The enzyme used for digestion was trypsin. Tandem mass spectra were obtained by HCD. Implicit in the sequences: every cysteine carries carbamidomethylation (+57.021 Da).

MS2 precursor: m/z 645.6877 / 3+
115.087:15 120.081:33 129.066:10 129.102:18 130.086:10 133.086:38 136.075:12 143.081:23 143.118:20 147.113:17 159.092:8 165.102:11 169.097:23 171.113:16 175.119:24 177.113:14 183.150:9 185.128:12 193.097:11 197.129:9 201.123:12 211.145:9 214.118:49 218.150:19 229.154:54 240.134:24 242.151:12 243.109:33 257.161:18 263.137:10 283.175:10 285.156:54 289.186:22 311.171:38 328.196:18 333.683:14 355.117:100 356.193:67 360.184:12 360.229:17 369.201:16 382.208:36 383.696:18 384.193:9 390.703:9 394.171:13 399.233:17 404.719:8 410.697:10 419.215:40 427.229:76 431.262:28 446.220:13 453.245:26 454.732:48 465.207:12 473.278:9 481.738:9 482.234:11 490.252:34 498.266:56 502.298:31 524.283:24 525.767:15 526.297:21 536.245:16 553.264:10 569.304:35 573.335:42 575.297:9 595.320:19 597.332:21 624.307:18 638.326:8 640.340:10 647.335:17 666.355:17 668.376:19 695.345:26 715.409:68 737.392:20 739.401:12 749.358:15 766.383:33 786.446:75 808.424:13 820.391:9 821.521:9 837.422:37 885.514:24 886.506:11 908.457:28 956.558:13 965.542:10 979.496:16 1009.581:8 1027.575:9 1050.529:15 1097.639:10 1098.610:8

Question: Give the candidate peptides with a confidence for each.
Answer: AGNPAAAAAAAAAAVAAAAAAAAAK
Estimated confidence: confident, 99%

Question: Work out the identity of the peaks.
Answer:
- b2, 129.07
- y1-H2O, 129.10
- y1-NH3, 130.09
- y1, 147.11
- y2-NH3, 201.12
- AAA internal, 214.12
- y2, 218.15
- PAA internal, 240.13
- AAV internal, 242.15
- b3, 243.11
- AAAA internal, 285.16
- y3, 289.19
- PAAA internal, 311.17
- PAAAA internal, 382.21
- b5-NH3, 394.17
- y5, 431.26
- PAAAAA internal, 453.25
- b6-NH3, 465.21
- b6, 482.23
- y6, 502.30
- b7-NH3, 536.25
- y7, 573.34
- b8, 624.31
- b9, 695.35
- y9, 715.41
- b10-NH3, 749.36
- b10, 766.38
- y10, 786.45
- b11-NH3, 820.39
- b11, 837.42
- y11, 885.51
- b12, 908.46
- y12, 956.56
- b13, 979.50
- b14, 1050.53

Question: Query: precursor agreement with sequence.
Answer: Since the calculated m/z is 645.6851, the error works out to +4.1 ppm.

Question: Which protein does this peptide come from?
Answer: Homeobox protein engrailed-1 (EN1, Q05925), residues 195 to 219.

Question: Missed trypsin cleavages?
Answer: It has none.

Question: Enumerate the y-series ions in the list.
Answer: y1, y2, y3, y5, y6, y7, y9, y10, y11 and y12.